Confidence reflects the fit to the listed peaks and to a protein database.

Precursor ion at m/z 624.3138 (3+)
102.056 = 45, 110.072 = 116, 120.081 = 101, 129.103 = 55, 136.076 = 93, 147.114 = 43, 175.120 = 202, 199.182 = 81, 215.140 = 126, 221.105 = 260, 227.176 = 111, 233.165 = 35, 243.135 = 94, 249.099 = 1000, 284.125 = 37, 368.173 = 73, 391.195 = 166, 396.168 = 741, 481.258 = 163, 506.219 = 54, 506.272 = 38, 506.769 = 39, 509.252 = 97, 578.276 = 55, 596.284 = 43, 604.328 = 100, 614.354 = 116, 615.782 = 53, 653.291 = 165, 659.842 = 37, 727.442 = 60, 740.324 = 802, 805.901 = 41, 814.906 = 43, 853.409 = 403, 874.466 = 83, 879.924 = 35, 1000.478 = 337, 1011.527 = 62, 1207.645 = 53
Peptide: IEEYEPVHSLEELQR [probable, 90%]
Modifications: none; Molecular formula: C82H127N21O29; Calculated mass: 1869.9109 Da; Precursor mass error: +4.7 ppm; Intensity explained: 19%; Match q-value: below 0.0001; Taxon: Homo sapiens; Order not shown by the fragments: I1-E2, E3-E5, P6-V7, S9-Q14
Fragment ions:
102.056 = 45 immonium E, 110.072 = 116 immonium H, 120.081 = 101 ?, 129.103 = 55 ?, 136.076 = 93 immonium Y, 147.114 = 43 ?, 175.120 = 202 y1, 199.182 = 81 ?, 215.140 = 126 a2, 221.105 = 260 ?, 227.176 = 111 ?, 233.165 = 35 ?, 243.135 = 94 b2, 249.099 = 1000 ?, 284.125 = 37 ?, 368.173 = 73 ?, 391.195 = 166 ?, 396.168 = 741 ?, 481.258 = 163 ?, 506.219 = 54 ?, 506.272 = 38 y8++, 506.769 = 39 y8++ 13C, 509.252 = 97 ?, 578.276 = 55 ?, 596.284 = 43 ?, 604.328 = 100 y10++, 614.354 = 116 ?, 615.782 = 53 ?, 653.291 = 165 ?, 659.842 = 37 y11-H2O++, 727.442 = 60 ?, 740.324 = 802 ?, 805.901 = 41 y13-H2O++, 814.906 = 43 y13++, 853.409 = 403 ?, 874.466 = 83 y7, 879.924 = 35 ?, 1000.478 = 337 ?, 1011.527 = 62 y8, 1207.645 = 53 y10

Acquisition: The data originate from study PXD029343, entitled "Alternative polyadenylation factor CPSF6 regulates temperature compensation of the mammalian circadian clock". Sample source (organism): Homo sapiens. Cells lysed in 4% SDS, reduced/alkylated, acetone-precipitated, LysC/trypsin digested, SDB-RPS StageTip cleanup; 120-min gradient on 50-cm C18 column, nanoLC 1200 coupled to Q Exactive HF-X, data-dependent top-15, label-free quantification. The sample: strain: U-2 OS; material: cells. Cleaved with trypsin. The spectra were recorded with HCD fragmentation.